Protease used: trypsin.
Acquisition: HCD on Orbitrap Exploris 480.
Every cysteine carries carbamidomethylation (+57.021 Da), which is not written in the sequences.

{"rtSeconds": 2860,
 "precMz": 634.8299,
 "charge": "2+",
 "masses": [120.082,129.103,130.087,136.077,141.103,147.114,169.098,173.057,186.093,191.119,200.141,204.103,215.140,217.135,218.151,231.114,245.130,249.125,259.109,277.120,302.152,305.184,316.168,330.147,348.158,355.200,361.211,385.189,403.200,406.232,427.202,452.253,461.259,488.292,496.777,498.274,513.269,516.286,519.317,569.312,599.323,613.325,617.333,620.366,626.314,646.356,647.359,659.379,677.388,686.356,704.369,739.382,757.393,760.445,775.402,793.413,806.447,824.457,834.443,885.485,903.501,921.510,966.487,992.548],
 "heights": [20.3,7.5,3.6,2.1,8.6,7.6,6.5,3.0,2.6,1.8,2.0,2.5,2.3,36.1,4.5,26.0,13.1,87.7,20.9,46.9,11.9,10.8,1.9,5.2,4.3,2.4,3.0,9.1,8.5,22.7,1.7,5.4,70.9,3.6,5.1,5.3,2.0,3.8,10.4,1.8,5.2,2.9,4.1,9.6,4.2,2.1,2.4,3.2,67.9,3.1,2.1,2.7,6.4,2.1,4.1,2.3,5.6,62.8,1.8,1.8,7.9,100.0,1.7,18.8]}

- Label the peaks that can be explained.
  y1 at 147.114, y2 at 218.151, y3 at 305.184, y4 at 406.232, y5 at 519.317, y6 at 620.366, y7 at 677.388, y8 at 824.457, y9 at 921.510, y9++ at 461.259, y10 at 992.548, y10++ at 496.777, b2 at 277.120, b3 at 348.158, y1-H2O at 129.103, y1-NH3 at 130.087, y2-H2O at 200.141, y7-H2O at 659.379, y8-H2O at 806.447, y9-H2O at 903.501, y9-H2O++ at 452.253, b2-H2O at 259.109, b3-H2O at 330.147, b4-H2O at 427.202, a2 at 249.125, internal AP-CO at 141.103, internal AP at 169.098, internal TI at 215.140, internal PF-CO at 217.135, internal PF at 245.130, internal PFG at 302.152, internal FAP at 316.168, internal PFGT at 403.200, internal PFGTI at 516.286, internal PFGTIT at 617.333, imm. F at 120.082

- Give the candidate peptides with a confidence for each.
    EFAPFGTITSAK [0.99]

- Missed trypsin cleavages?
  Zero.

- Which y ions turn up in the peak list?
  y1, y2, y3, y4, y5, y6, y7, y8, y9 and y10.

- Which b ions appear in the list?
  b2 and b3.